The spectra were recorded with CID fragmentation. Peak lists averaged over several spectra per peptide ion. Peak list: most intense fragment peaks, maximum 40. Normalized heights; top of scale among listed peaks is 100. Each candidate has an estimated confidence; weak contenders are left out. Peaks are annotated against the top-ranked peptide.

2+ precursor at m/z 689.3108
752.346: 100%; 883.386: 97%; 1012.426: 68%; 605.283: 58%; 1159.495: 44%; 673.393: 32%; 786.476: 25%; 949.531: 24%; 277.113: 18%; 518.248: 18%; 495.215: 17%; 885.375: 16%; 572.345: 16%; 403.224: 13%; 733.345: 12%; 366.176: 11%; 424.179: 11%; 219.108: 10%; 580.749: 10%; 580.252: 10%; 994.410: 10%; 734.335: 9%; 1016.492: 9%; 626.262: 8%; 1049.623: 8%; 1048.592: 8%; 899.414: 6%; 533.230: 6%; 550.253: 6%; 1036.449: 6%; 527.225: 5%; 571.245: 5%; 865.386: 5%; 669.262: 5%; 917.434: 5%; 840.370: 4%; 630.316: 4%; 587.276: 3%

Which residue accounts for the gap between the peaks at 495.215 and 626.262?
The separation is 131.047, consistent with methionine (M) at residue mass 131.040.

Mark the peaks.
m/z 752.346: y6
m/z 883.386: y7
m/z 1012.426: y8
m/z 605.283: y5
m/z 1159.495: y9
m/z 277.113: int. FE
m/z 518.248: y4
m/z 495.215: b4
m/z 403.224: y3
m/z 366.176: b3
m/z 424.179: int. FFE
m/z 219.108: b2
m/z 580.749: y9^2+ 13C
m/z 580.252: y9^2+
m/z 994.410: y8-18
m/z 734.335: y6-18
m/z 626.262: b5
m/z 571.245: y9-18^2+
m/z 865.386: y7-18
m/z 587.276: y5-18

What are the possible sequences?
AFFEMFSDIDR (99%)

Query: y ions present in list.
y3, y4, y5, y6, y7, y8 and y9.

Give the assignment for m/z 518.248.
The ion y4 accounts for m/z 518.248: the last 4 residues (DIDR), charge 1+.

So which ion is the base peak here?
m/z 752.346 is labelled y6, which refers to the last 6 residues (FSDIDR), charge 1+.

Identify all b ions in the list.
b2, b3, b4 and b5.